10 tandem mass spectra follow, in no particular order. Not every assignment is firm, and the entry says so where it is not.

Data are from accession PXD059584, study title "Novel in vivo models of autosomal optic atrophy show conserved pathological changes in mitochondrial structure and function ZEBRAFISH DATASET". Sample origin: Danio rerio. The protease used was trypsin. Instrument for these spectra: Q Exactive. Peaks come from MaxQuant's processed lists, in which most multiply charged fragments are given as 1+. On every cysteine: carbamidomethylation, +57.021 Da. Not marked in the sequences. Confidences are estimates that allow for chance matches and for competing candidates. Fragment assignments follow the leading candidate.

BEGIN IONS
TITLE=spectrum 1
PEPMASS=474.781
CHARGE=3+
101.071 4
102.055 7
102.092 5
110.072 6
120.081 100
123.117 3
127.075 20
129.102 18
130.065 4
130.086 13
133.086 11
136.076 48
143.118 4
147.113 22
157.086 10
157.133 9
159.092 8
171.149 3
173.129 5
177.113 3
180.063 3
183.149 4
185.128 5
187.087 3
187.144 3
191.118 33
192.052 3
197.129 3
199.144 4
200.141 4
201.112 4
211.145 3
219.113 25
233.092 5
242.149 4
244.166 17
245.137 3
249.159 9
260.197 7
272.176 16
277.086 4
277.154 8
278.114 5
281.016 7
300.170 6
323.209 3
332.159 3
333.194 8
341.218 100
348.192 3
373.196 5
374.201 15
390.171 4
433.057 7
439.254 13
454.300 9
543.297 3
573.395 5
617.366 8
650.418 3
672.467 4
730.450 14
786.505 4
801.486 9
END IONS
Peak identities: none made
Interpretation: no confident match

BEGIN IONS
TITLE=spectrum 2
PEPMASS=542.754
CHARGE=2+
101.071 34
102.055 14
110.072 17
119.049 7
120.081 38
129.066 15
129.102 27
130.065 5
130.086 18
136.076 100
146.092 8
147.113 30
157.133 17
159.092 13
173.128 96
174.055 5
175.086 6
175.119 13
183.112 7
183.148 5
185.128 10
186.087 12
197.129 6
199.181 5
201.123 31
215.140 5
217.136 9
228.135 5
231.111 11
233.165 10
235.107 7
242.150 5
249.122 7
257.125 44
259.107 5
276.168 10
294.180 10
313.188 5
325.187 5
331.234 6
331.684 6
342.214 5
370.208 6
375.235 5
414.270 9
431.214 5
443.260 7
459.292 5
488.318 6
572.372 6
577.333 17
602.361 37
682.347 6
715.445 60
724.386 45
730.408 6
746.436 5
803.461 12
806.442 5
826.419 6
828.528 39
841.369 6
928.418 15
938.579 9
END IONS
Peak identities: none made
Interpretation: none found

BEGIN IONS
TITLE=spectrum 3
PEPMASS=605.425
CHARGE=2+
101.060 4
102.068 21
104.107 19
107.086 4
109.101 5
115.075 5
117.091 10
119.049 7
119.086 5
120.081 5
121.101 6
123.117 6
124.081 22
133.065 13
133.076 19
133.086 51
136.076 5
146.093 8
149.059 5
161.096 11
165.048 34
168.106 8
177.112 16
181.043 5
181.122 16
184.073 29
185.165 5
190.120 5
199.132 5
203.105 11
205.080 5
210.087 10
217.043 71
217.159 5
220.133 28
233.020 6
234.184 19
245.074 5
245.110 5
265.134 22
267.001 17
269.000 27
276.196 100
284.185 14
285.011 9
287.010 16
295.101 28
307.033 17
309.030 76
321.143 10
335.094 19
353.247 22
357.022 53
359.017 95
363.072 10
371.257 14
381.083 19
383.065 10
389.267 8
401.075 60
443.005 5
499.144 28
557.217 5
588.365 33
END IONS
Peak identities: none made
Interpretation: not identified

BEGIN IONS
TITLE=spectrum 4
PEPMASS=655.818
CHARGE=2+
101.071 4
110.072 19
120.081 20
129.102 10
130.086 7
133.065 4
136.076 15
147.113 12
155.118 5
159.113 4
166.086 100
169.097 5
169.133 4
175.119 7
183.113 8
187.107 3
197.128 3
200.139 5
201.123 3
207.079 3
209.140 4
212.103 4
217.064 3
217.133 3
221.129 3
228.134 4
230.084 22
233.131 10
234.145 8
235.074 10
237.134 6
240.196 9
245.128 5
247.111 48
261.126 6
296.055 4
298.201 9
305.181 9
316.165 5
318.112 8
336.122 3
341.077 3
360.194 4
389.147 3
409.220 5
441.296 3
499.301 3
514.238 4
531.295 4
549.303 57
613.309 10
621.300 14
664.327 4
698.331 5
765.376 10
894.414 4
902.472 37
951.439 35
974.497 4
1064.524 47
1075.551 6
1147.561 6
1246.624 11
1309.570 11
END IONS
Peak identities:
| m/z | ion |
|---|---|
| 120.081 | F immonium |
| 129.102 | y1-H2O |
| 130.086 | y1-NH3 |
| 147.113 | y1 |
| 183.113 | b2-CH4SO |
| 234.145 | y2 |
| 247.111 | b2 |
| 305.181 | y3 |
| 316.165 | internal PFA |
| 360.194 | b3 |
| 531.295 | y5-H2O |
| 549.303 | y5 |
| 664.327 | y6 |
| 698.331 | b7-CH4SO |
| 765.376 | y7 |
| 894.414 | y8 |
| 951.439 | y9 |
| 1064.524 | y10 |
| 1147.561 | y11-CH4SO |
Interpretation: VM[Oxidation]LGETDPFASK
Confidence in the match: high

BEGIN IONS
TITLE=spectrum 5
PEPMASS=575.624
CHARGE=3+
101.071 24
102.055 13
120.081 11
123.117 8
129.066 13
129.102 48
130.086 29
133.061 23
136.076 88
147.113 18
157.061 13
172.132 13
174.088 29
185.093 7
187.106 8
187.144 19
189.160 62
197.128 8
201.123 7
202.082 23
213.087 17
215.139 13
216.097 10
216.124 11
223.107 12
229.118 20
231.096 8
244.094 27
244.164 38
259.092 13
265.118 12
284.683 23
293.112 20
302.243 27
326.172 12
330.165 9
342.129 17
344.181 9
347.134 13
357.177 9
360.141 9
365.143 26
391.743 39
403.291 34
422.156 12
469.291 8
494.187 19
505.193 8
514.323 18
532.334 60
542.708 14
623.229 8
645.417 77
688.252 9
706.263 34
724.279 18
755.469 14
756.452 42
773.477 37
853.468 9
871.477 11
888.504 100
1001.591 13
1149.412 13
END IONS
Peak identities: none made
Interpretation: no reliable match

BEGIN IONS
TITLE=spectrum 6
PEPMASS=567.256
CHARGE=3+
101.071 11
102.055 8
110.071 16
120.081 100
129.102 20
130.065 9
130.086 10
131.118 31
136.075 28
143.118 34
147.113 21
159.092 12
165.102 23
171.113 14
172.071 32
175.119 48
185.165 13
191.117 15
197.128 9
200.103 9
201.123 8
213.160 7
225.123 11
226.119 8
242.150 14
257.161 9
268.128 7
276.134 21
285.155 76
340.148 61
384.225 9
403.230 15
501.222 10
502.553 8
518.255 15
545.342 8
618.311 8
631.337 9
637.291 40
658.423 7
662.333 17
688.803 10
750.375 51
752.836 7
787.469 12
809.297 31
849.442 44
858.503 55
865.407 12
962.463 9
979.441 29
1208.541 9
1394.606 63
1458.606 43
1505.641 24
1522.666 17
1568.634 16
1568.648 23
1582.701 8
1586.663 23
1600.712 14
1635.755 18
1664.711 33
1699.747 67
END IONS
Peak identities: none made
Interpretation: unknown

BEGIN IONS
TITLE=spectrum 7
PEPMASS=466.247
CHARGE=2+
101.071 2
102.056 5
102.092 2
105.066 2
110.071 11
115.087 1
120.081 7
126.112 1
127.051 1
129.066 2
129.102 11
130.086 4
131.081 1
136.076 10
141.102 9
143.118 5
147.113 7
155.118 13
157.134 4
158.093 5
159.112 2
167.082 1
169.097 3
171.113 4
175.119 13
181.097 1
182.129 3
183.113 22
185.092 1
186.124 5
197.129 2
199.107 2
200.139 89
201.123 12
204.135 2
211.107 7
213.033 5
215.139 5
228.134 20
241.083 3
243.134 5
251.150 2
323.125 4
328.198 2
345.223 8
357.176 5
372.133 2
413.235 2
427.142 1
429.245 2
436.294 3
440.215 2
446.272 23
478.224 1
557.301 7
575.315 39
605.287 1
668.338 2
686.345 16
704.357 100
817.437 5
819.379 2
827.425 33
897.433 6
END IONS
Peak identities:
| m/z | ion |
|---|---|
| 102.056 | E immonium |
| 143.118 | internal GL-CO |
| 158.093 | y1-NH3 |
| 171.113 | internal GL |
| 175.119 | y1 |
| 200.139 | a2 |
| 211.107 | b2-NH3 |
| 215.139 | internal LE-CO |
| 228.134 | b2 |
| 243.134 | internal LE |
| 328.198 | y3-NH3 |
| 345.223 | y3 |
| 357.176 | b3 |
| 429.245 | y4-NH3 |
| 446.272 | y4 |
| 557.301 | y5-H2O |
| 575.315 | y5 |
| 686.345 | y6-H2O |
| 704.357 | y6 |
| 817.437 | y7 |
Interpretation: NLEETGLR
Confidence in the match: high

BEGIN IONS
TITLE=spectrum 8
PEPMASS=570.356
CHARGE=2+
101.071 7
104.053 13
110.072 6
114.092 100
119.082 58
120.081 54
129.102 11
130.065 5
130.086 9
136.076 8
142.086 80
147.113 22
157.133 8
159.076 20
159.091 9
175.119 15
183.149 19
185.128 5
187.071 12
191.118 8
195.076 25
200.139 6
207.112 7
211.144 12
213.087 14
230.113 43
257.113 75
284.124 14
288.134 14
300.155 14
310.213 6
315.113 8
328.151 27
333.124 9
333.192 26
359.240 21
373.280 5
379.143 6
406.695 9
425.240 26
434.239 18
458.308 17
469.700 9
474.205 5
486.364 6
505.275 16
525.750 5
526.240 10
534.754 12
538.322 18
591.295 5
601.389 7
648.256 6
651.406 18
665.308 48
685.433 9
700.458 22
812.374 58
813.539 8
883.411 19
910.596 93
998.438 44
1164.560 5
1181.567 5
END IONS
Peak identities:
| m/z | ion |
|---|---|
| 101.071 | Q immonium |
| 129.102 | y1-H2O |
| 130.086 | y1-NH3 |
| 147.113 | y1 |
| 213.087 | b2-NH3 |
| 230.113 | b2 |
| 373.280 | y3 |
| 486.364 | y4 |
| 601.389 | y5 |
| 700.458 | y6 |
| 813.539 | y7 |
| 910.596 | y8 |
Interpretation: TQPIVDILLK
Confidence in the match: very high

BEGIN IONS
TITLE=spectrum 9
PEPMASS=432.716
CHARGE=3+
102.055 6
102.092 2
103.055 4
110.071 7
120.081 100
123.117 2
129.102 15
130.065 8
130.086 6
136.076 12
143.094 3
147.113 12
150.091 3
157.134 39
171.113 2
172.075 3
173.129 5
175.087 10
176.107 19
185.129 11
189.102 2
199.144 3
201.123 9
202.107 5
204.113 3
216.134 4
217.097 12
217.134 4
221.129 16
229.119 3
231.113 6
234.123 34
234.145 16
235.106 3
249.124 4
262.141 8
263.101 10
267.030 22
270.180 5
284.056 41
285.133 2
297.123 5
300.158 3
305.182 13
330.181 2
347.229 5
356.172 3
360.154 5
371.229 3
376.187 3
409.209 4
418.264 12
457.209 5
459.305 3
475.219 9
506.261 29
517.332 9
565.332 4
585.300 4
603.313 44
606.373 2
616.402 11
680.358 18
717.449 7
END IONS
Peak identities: none made
Interpretation: none found

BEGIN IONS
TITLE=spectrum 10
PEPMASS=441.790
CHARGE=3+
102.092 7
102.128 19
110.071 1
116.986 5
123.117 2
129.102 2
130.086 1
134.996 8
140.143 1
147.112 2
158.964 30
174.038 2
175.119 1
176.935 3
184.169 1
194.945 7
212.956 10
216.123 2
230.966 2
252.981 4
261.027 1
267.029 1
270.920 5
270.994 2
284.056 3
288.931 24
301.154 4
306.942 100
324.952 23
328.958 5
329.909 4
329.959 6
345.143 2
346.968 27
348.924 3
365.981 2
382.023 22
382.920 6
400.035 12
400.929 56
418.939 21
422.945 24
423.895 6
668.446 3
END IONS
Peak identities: none made
Interpretation: no confident match